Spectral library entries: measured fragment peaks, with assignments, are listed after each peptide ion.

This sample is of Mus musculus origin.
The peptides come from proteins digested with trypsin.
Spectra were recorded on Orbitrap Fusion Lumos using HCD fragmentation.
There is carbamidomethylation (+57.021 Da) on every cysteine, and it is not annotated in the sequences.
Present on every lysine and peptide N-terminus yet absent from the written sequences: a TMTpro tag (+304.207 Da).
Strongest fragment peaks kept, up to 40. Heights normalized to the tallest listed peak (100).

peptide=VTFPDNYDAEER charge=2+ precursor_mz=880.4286
136.076 = 6 [imm Y]
158.092 = 9 [y1-NH3]
175.119 = 46 [y1]
178.053 = 62
178.262 = 96
213.087 = 6 [int. PD]
230.170 = 16
304.162 = 45 [y2]
305.215 = 27 [intact tag]
323.225 = 17
327.131 = 10 [int. PDN]
376.289 = 28 [a1]
404.283 = 35 [b1]
461.304 = 7
487.320 = 6 [b2-H2O]
504.241 = 100 [y4]
505.331 = 33 [b2]
597.150 = 8
605.221 = 13 [int. PDNYD]
605.440 = 7
624.404 = 13 [a3]
634.390 = 7 [b3-H2O]
652.401 = 26 [b3]
662.324 = 7
782.335 = 7 [y6]
864.477 = 14 [b5]
896.374 = 80 [y7]
978.520 = 9 [b6]
1007.039 = 6
1108.454 = 39 [y9]
1255.520 = 11 [y10]
1356.574 = 35 [y11]
1467.704 = 7
1582.676 = 12
1584.695 = 9
1587.711 = 9
1599.717 = 22
1602.705 = 30
1604.734 = 22
1605.738 = 35
Assignment confidence: very high, 99%

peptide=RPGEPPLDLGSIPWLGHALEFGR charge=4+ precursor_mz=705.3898
110.071 = 15 [imm H]
125.071 = 6
175.119 = 7 [y1]
178.254 = 8
178.264 = 33
184.073 = 17
256.144 = 13 [int. PW-CO]
284.139 = 22 [int. PW]
372.720 = 9 [b4++]
379.209 = 9 [y3]
415.219 = 12 [y7++]
443.731 = 7 [y8++]
451.321 = 6
454.243 = 6 [int. PWLG]
500.273 = 6 [y9++]
508.252 = 10 [y4]
583.829 = 77 [b8++]
593.312 = 7 [y10++]
604.381 = 7
621.334 = 16 [y5]
640.370 = 16 [b9++]
641.839 = 31 [y11++]
668.882 = 38 [b10++]
692.374 = 34 [y6]
698.400 = 22
702.889 = 9
703.392 = 64 [b11-H2O++]
711.897 = 9
712.397 = 100 [b11++]
744.431 = 10 [b4]
754.943 = 16
759.933 = 32 [b12-H2O++]
768.940 = 51 [b12++]
829.436 = 13 [y7]
886.453 = 65 [y8]
910.504 = 8 [b14++]
995.556 = 7 [b16++]
999.538 = 39 [y9]
1185.610 = 14 [y10]
1282.670 = 46 [y11]
Assignment confidence: very high, 98%

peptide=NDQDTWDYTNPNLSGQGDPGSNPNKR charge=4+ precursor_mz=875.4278
136.076 = 20 [imm Y]
159.092 = 25 [imm W]
195.077 = 4
212.103 = 26 [int. NP]
230.170 = 5
251.103 = 6
285.087 = 8
302.114 = 6 [int. WD]
325.187 = 8 [int. PNL]
403.162 = 4 [int. DTW]
419.257 = 7 [b1]
439.712 = 5
523.747 = 6
534.285 = 17 [b2]
578.825 = 5 [y8-NH3++]
586.836 = 4
587.337 = 100 [y8++]
662.343 = 11 [b3]
673.362 = 7 [y10++]
765.902 = 12 [y12++]
769.349 = 7
777.371 = 31 [b4]
809.418 = 18 [y13++]
818.518 = 9 [y4]
860.408 = 12 [b5-H2O]
861.399 = 4 [b5-NH3]
865.960 = 8 [y14++]
878.418 = 30 [b5]
922.982 = 5 [y15++]
971.508 = 12 [y16++]
1013.531 = 4
1014.535 = 5
1016.542 = 12
1017.544 = 13
1036.504 = 4 [a6]
1064.497 = 8 [b6]
1156.644 = 4 [y8-NH3]
1173.667 = 33 [y8]
1179.525 = 31 [b7]
1342.587 = 4 [b8]
Assignment confidence: very high, 99%

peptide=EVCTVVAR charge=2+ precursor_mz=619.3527
175.119 = 31 [y1]
178.053 = 4
178.263 = 24
210.026 = 14
229.129 = 5 [y2-NH3]
230.170 = 9
246.156 = 4 [y2]
305.215 = 10 [intact tag]
306.044 = 9
323.224 = 8
343.143 = 5 [int. VCT-H2O]
343.194 = 4
345.224 = 6 [y3]
352.202 = 9
361.155 = 5 [int. VCT]
392.248 = 5
434.258 = 15 [b1]
451.321 = 5
491.317 = 4
533.328 = 9 [b2]
602.348 = 4
693.355 = 6 [b3]
705.373 = 5 [y6]
776.393 = 8 [b4-H2O]
794.406 = 19 [b4]
804.442 = 24 [y7]
893.475 = 15 [b5]
992.549 = 9 [b6]
1006.526 = 5
1008.523 = 10
1059.538 = 4
1060.531 = 12
1062.538 = 9
1063.544 = 10
1065.549 = 8
1077.556 = 100
1083.570 = 51
1106.557 = 8
1107.560 = 9
1111.566 = 4
Assignment confidence: very high, 99%